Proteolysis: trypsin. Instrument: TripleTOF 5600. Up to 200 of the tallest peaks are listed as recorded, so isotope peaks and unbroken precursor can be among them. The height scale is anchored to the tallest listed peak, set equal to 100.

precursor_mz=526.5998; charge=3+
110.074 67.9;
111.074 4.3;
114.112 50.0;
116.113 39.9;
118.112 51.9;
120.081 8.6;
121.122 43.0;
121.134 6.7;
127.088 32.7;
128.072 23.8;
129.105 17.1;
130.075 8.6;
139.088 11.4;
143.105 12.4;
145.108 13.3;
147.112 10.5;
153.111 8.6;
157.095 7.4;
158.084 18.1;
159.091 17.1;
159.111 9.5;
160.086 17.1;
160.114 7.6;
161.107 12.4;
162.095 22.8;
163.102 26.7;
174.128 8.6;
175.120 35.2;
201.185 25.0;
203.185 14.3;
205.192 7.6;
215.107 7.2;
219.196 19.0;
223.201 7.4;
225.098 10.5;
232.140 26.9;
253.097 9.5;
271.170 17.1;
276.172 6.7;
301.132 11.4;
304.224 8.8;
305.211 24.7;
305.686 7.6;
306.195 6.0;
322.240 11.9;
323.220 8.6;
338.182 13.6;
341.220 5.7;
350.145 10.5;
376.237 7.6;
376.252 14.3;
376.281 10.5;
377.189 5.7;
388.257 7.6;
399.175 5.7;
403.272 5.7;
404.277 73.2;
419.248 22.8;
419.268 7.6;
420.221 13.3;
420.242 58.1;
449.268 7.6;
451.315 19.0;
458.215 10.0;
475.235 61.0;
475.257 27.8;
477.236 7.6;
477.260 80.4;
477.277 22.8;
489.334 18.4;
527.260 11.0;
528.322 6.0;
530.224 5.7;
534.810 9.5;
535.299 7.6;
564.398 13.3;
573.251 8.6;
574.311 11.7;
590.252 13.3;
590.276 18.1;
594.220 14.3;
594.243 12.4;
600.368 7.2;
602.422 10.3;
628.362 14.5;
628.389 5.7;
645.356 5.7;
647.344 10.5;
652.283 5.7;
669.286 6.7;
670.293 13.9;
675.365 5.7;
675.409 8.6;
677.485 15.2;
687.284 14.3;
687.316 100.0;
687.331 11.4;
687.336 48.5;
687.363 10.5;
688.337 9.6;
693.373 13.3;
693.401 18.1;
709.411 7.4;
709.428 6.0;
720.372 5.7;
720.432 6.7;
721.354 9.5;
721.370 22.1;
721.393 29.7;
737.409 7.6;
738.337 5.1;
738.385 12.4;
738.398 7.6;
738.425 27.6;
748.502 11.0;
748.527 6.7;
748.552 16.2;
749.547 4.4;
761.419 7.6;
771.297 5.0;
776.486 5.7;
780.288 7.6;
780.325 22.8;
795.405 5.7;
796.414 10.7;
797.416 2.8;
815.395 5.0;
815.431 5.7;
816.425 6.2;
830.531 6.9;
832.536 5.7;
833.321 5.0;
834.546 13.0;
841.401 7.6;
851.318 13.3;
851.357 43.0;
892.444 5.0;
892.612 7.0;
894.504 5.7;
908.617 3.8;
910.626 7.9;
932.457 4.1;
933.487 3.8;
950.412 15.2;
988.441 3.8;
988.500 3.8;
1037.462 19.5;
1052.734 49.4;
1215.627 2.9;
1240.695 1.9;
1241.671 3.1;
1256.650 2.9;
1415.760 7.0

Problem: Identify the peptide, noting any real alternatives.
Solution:
* [+304.2054]-VHSVAWSC[+57.0215]DGR, probability 0.95

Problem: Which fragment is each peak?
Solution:
| m/z | ion |
|---|---|
| 110.074 | imm. H |
| 114.112 | reporter ion |
| 116.113 | reporter ion |
| 118.112 | reporter ion |
| 121.122 | reporter ion |
| 159.091 | imm. W |
| 175.120 | y1 |
| 232.140 | y2 |
| 271.170 | b2^2+ |
| 305.211 | cleaved tag |
| 305.686 | b3-H2O^2+ |
| 376.281 | a1 |
| 404.277 | b1 |
| 594.220 | y5 |
| 600.368 | a3 |
| 628.362 | b3 |
| 709.428 | b4-H2O |
| 833.321 | y7-H2O |
| 851.357 | y7 |
| 950.412 | y8 |
| 1037.462 | y9 |

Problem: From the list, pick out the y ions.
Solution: y1, y2, y5, y7, y8 and y9.

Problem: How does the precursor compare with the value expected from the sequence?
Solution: The error is +3.3 ppm, given a calculated m/z of 526.5980.

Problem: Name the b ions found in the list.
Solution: b1, b2 and b3.